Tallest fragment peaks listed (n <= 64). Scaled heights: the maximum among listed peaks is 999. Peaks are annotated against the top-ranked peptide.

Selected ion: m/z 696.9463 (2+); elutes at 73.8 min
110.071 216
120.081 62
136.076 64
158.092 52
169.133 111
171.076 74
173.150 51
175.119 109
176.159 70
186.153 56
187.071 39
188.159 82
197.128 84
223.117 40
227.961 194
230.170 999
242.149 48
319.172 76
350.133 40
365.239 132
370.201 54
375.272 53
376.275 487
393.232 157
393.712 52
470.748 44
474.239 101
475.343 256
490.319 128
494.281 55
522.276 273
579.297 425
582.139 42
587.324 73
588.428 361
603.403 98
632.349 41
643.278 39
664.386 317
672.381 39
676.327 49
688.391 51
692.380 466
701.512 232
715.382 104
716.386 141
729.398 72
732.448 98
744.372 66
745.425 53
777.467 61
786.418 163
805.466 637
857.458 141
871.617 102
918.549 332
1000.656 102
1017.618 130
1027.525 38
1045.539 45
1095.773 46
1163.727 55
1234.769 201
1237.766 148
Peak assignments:
136.076	imm(Y)
187.071	EG internal
230.170	intact tag
365.239	a1
376.275	y1
393.232	b1
475.343	y2
494.281	a2
522.276	b2
579.297	b3
588.428	y3
664.386	a4
692.380	b4
701.512	y4
777.467	a5
805.466	b5
871.617	y6
918.549	b6
1000.656	y7
1017.618	b7
Top hit: (tmt)-YEGIILVK(tmt) [almost certain]
Backbone bonds with an ion: 7 of 7; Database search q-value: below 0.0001; Neutral mass: 1391.878 Da; Residues whose order the peaks leave open: none

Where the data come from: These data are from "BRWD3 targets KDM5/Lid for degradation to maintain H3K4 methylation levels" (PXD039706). Sample from Drosophila melanogaster. Sample details: material: embryos; time: 18-24 h after egg laying; extract: anti-HA immunoprecipitation; mixed conditions: BRWD3-HA IP and Oregon-R control IP, 3 replicates each. The proteins had been digested by trypsin. MS/MS on Orbitrap Fusion, fragmentation by HCD.